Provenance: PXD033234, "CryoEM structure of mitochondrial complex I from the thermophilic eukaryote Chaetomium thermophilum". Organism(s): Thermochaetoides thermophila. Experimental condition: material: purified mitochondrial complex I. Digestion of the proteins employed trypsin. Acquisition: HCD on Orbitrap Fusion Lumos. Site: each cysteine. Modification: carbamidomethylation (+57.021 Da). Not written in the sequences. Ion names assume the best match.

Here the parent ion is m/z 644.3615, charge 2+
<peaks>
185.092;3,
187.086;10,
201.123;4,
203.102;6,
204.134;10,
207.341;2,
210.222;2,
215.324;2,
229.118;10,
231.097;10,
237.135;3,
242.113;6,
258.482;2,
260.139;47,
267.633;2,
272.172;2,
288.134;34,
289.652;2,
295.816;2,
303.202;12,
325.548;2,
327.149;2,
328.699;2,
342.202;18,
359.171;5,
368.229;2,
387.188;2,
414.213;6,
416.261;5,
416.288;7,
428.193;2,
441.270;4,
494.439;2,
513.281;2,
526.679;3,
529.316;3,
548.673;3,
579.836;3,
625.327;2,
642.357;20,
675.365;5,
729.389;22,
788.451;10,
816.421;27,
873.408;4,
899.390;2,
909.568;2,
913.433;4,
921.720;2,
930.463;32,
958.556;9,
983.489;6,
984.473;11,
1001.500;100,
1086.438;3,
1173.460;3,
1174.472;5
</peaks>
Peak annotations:
203.102: a_2
231.097: b_2
387.188: b_4
529.316: y_10^2
675.365: y_6
788.451: y_7
958.556: y_9
Ranking:
#1 TEVGILSTDKPK, probability 0.90
PTMs: none
Elemental formula: C56H98N14O20
Precursor mass error: +0.2 ppm
Matched intensity: 9%
Backbone bonds with an ion: 5 of 11
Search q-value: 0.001
From protein: Protein PBN1 (CTHT_0022750, G0S4G7)
Residues: 209-220
Organism: Chaetomium thermophilum
Order not fixed by the main ion series: T1-E2, S7-K12
Probable co-eluting peptide: TWANSSPEIQR (2+), giving b_2 288.134, b_3 359.171, y_3 416.261, y_5 642.357, y_6 729.389, y_7 816.421, y_8 930.463, y_9 1001.500